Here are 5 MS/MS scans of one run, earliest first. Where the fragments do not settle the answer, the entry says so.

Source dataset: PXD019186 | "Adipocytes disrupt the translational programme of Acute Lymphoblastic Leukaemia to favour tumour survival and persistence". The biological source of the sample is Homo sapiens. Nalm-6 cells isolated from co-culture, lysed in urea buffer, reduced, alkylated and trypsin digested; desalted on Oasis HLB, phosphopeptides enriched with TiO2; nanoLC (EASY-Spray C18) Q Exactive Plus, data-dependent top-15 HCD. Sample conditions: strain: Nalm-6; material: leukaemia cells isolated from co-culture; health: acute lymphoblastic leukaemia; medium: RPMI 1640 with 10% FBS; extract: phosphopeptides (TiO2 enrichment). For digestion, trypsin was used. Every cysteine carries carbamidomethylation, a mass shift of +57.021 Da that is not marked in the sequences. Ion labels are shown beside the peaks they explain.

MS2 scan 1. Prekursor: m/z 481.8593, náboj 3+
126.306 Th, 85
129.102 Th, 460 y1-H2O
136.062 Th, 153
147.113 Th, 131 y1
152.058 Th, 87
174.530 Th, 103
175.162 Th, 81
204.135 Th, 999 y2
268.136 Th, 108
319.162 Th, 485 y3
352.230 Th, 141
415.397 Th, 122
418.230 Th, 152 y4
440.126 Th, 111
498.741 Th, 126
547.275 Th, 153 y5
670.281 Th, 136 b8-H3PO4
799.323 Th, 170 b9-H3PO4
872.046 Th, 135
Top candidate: KGAGDGS[+79.9663]DEEVDGK
Reliability: fairly confident, 90%
Competing matches: none

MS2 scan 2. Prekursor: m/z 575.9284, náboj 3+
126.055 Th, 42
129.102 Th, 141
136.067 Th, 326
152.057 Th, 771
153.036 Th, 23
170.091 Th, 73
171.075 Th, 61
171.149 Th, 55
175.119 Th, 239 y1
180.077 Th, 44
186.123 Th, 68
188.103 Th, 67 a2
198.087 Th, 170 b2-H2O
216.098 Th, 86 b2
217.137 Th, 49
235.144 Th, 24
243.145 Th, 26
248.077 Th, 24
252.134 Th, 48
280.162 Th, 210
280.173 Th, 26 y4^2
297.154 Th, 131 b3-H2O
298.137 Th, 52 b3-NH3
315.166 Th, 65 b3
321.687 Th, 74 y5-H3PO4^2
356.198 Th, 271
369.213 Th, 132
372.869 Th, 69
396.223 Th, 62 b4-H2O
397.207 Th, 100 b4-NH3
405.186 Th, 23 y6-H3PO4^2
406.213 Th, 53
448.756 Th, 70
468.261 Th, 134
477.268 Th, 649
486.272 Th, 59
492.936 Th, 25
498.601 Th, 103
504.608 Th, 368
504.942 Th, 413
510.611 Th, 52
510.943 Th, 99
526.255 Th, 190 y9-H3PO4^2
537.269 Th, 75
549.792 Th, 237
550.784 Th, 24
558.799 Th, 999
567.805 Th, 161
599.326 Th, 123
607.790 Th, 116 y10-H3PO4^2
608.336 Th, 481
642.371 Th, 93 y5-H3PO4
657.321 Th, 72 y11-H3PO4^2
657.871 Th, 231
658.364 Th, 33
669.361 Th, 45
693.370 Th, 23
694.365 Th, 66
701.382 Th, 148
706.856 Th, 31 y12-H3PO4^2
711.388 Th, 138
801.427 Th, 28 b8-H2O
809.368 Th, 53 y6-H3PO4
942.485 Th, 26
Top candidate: QSVVYGGKS[+79.9663]T[+79.9663]IRDR
Reliability: confident, 98%
Competing matches: none

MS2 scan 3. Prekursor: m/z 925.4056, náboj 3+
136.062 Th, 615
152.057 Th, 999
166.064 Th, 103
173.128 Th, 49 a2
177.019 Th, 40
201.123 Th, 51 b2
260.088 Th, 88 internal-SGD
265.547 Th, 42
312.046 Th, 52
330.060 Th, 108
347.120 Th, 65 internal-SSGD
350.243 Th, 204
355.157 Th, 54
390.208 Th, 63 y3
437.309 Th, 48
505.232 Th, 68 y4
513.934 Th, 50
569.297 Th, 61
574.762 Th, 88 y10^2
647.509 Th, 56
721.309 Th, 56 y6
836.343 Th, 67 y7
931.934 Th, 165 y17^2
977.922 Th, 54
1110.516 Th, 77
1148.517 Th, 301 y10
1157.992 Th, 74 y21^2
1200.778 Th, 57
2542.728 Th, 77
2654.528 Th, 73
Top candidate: LSSGDPSTS[+79.9663]PSLSQTTPSKDTDDQSR
Reliability: tentative, 55%
Competing matches: LSSGDPS[+79.9663]TSPSLSQTTPSKDTDDQSR - doubtful, 15%; LSSGDPST[+79.9663]SPSLSQTTPSKDTDDQSR - doubtful, 10%; LSS[+79.9663]GDPSTSPSLSQTTPSKDTDDQSR - doubtful, 5%

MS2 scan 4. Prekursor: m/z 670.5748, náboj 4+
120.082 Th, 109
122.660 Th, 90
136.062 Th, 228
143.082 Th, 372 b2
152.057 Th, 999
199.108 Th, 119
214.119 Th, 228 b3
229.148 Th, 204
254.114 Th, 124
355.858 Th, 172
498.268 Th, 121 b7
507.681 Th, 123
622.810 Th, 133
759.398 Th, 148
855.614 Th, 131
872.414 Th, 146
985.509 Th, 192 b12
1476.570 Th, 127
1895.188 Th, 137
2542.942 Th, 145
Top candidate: AAAAAAAATMALAAPSSPTPES[+79.9663]PTMLTK
Reliability: doubtful, 35%
Competing matches: AAAAAAAATMALAAPSSPTPESPTMLT[+79.9663]K - doubtful, 10%

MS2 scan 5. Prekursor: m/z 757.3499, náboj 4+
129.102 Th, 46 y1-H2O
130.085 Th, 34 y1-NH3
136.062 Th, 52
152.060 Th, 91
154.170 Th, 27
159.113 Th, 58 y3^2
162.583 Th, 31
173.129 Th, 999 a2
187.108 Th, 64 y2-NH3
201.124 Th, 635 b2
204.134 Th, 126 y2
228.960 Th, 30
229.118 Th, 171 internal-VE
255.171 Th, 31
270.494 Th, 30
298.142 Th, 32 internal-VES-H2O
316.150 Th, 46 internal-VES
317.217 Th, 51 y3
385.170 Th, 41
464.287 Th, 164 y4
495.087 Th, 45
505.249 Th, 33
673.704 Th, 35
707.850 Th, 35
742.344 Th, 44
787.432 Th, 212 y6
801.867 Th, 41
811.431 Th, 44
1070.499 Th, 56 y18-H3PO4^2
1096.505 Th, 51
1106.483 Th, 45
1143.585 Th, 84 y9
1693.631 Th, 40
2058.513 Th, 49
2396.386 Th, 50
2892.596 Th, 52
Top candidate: SLVESVSSS[+79.9663]PNKESNEEEQVWHFLGK
Reliability: leaning, 70%
Competing matches: SLVES[+79.9663]VSSSPNKESNEEEQVWHFLGK - doubtful, 5%; SLVESVSSSPNKES[+79.9663]NEEEQVWHFLGK - doubtful, 5%